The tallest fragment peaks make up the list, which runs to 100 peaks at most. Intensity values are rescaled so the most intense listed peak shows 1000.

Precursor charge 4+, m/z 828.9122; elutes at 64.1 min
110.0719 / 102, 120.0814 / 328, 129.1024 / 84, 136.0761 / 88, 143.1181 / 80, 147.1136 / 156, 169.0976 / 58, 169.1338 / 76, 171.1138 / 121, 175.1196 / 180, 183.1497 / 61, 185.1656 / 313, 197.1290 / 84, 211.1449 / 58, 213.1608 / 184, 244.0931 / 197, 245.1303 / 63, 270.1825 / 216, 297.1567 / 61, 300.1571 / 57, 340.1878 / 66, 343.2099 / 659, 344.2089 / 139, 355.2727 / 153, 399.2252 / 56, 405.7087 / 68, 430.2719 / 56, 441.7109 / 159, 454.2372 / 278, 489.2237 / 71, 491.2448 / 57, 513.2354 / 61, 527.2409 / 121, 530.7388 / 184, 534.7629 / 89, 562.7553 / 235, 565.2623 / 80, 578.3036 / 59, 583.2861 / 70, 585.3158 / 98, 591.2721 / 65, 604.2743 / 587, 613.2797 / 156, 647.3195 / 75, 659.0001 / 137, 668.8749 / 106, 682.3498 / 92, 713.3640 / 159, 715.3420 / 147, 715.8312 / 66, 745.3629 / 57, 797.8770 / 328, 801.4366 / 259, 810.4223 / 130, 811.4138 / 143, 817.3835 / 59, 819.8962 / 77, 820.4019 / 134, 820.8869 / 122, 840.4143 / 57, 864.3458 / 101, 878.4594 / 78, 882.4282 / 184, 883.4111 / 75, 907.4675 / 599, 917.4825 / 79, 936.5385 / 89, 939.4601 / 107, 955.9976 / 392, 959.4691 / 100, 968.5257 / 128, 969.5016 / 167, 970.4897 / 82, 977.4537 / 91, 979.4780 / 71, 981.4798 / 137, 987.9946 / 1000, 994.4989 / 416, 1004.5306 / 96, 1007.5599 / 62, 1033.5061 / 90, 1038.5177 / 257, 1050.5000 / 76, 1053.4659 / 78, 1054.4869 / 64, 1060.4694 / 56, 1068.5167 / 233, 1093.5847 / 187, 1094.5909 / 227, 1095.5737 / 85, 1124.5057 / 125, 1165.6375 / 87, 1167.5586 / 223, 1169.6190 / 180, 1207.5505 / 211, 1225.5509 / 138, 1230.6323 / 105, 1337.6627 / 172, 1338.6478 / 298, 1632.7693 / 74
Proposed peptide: FPVPHN[+0.9840]GSSEATLPAQM[+15.9949]STLHVSPPPSADPAR (0.80) / anything else (0.20)
Neutral mass: 3311.620 Da
Identified fragments:
110.0719: imm. H
120.0814: imm. F
169.0976: internal-PA
169.1338: internal-PV-CO
175.1196: y(1)
183.1497: internal-LP-CO
197.1290: internal-PV
211.1449: internal-LP
245.1303: b(2)
297.1567: internal-PAQ
343.2099: y(3)
405.7087: y(8)++
454.2372: y(9)++
527.2409: b(10)++
562.7553: b(11)++
565.2623: internal-PPPSAD
578.3036: b(5)
604.2743: b(12)-H2O++
613.2797: b(12)++
659.0001: y(19)+++
713.3640: y(7)
745.3629: b(15)-NH3++
810.4223: y(8)
907.4675: y(9)
939.4601: y(18)++
955.9976: y(19)-CH4SO++
979.4780: y(19)-NH3++
987.9946: y(19)++
994.4989: y(10)
1053.4659: b(10)
1093.5847: y(11)
1094.5909: y(11) isotope
1124.5057: b(11)
1207.5505: b(12)-H2O
1225.5509: b(12)
1230.6323: y(12)
1338.6478: b(13)

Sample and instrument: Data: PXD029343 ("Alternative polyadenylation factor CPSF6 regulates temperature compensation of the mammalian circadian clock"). The sample under study is from Homo sapiens. Recorded for this sample: strain: U-2 OS; material: cells. The sample was digested using trypsin. Mass spectrometer Q Exactive HF, fragmentation HCD.